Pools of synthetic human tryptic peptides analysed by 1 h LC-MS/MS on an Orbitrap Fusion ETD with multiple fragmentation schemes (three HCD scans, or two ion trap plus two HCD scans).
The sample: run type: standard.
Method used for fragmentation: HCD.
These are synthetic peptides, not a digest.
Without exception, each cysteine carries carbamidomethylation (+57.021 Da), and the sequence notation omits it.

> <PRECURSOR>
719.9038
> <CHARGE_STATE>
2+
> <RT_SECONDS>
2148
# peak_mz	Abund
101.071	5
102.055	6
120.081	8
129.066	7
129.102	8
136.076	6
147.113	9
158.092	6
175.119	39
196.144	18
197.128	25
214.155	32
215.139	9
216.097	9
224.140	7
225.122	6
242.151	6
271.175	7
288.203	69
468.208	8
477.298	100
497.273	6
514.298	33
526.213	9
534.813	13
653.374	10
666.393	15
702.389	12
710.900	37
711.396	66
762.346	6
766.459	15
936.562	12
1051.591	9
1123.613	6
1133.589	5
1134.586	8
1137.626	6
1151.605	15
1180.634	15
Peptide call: QIEDGLLRPELR
Match confidence: secure
Modified residues: none
Chemical formula: C62H107N19O20
Intensity explained: 80%
Assignments: 175.119 -> y1 | 288.203 -> y2 | 514.298 -> y4 | 477.298 -> y8++ | 534.813 -> y9++ | 242.151 -> b2 | 1151.605 -> b10 | 158.092 -> y1-NH3 | 271.175 -> y2-NH3 | 497.273 -> y4-NH3 | 653.374 -> y5-NH3 | 766.459 -> y6-NH3 | 936.562 -> y8-NH3 | 1051.591 -> y9-NH3 | 1180.634 -> y10-NH3 | 224.140 -> b2-H2O | 225.122 -> b2-NH3 | 468.208 -> b4-H2O | 526.213 -> b5-NH3 | 1133.589 -> b10-H2O | 1134.586 -> b10-NH3 | 101.071 -> a1 | 214.155 -> a2 | 1123.613 -> a10 | 710.900 -> precursor-H2O++ | 711.396 -> precursor-NH3++ | 102.055 -> immonium E